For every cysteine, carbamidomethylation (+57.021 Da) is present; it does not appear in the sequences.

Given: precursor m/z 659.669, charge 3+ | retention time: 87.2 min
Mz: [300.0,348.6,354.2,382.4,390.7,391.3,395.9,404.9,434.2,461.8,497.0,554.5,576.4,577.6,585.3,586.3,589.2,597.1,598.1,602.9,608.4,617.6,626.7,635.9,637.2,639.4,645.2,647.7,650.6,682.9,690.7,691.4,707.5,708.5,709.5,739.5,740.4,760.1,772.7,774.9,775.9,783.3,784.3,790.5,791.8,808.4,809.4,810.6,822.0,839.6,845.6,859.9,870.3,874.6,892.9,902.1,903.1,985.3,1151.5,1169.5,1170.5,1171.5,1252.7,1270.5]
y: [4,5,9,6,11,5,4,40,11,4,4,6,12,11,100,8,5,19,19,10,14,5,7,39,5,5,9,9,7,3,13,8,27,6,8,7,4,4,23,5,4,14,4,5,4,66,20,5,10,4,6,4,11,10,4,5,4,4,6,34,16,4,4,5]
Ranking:
1. LRLPQVTPSDSGEYVCR: 99%
Modified residues: only the fixed ones; Formula: C84H137N25O28S; Neutral mass: 1975.985 Da
Labelled peaks: 434.2 (y(3)), 597.1 (y(4)), 783.3 (y(6)), 870.3 (y(7)), 985.3 (y(8)), 1169.5 (y(10)), 585.3 (y(10)++), 1270.5 (y(11)), 635.9 (y(11)++), 608.4 (b(5)), 707.5 (b(6)), 354.2 (b(6)++), 808.4 (b(7)), 404.9 (b(7)++), 497.0 (b(9)++), 554.5 (b(10)++), 690.7 (b(13)++), 772.7 (b(14)++), 822.0 (b(15)++), 902.1 (b(16)++), 1151.5 (y(10)-H2O), 576.4 (y(10)-H2O++), 790.5 (b(7)-H2O), 708.5 (b(6) iso1), 784.3 (y(6) iso1), 809.4 (b(7) iso1), 1170.5 (y(10) iso1)

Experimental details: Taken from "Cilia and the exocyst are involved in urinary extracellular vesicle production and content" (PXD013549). The analysed material came from Canis lupus familiaris. Conditions of this sample: strain: MDCK; material: extracellular vesicles from conditioned medium; medium: MEM with 5% exosome-depleted FBS; extract: ultracentrifugation pellet, tryptic digest. The enzyme used for digestion was trypsin. The experiment used LTQ Orbitrap Elite as its mass spectrometer. Fragment m/z values are accurate only to about 0.5.